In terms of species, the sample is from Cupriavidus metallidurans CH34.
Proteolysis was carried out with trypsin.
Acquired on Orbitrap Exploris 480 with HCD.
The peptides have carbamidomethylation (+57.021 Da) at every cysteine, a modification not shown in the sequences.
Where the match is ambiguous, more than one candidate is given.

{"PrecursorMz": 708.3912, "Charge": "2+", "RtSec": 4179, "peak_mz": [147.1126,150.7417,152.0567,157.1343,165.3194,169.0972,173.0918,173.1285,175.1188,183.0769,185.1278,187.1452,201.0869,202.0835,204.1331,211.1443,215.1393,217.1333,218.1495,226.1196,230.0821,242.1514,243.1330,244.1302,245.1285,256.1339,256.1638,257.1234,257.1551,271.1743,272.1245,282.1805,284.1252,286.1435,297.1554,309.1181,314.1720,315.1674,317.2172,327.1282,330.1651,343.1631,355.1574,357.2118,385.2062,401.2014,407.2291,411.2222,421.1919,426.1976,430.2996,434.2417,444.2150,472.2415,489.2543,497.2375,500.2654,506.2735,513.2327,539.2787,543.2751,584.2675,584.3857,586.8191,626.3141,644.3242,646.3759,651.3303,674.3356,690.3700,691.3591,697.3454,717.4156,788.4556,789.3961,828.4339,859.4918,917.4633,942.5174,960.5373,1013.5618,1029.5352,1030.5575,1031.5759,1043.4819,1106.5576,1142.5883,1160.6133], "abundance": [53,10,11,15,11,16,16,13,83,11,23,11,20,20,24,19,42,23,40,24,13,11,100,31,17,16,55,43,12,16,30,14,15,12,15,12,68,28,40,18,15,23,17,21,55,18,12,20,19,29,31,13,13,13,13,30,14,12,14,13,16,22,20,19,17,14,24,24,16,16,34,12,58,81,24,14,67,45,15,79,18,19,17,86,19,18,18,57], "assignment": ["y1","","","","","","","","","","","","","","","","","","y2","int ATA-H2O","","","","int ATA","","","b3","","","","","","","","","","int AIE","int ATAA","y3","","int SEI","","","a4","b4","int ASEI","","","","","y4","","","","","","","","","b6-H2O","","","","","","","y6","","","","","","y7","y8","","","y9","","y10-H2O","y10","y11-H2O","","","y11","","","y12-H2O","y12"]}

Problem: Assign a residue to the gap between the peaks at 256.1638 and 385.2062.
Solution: The residue matching the gap of 129.0424 is glutamate (E), residue mass 129.0426.

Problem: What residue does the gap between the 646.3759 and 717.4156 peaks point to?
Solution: The spacing of 71.0397 matches alanine (A), whose residue mass is 71.0371.

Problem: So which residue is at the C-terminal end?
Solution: K (lysine).

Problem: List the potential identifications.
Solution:
  AAIEATAAASEIVAK (99%)